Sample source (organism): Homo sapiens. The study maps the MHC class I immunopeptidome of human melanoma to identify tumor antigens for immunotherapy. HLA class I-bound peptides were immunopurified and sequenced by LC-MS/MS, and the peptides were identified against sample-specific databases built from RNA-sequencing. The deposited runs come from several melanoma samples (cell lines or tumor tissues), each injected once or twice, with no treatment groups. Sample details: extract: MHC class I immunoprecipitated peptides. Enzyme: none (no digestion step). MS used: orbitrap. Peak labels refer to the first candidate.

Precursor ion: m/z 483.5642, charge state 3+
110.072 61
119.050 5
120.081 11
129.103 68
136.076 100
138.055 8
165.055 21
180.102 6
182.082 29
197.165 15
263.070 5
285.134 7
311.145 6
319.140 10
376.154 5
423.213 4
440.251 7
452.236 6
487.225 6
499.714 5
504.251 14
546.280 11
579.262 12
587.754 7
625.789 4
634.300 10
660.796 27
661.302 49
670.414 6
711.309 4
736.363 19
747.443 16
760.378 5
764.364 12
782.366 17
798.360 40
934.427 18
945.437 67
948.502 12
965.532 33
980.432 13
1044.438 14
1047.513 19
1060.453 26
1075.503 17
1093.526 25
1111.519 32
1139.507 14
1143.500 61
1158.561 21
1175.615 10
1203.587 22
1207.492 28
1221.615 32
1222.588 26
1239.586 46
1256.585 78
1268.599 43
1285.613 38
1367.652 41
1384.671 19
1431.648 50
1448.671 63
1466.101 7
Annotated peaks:
| m/z | ion |
|---|---|
| 182.082 | y1 |
| 319.140 | y2 |
| 546.280 | y4 |
| 661.302 | y5 |
| 798.360 | y6 |
| 945.437 | y7 |
| 1060.453 | y8 |
| 1207.492 | y9 |
| 660.796 | y10^2 |
| 504.251 | b4 |
| 634.300 | b10^2 |
| 1143.500 | y9-CH4SO |
| 1256.585 | y10-CH4SO |
| 440.251 | b4-CH4SO |
| 487.225 | b4-NH3 |
| 625.789 | b10-NH3^2 |
| 1448.671 | precursor |
| 376.154 | int(LM[Oxidation]D) |
| 110.072 | immonium H |
| 120.081 | immonium F |
| 136.076 | immonium Y |
Suggested sequence: KLM[Oxidation]DFHDRAHY
Confidence in the match: 99%
PTMs: oxidation on M3 | Chemical formula: C64H93N19O18S | Precursor error: +2.8 ppm | Intensity explained: 47% | Bonds covered: 9 of 10 | Source protein: Protocadherin Fat 2 (FAT2, Q9NYQ8) | Residues: 419-429 | Taxon: Homo sapiens | Order not shown by the fragments: R8-A9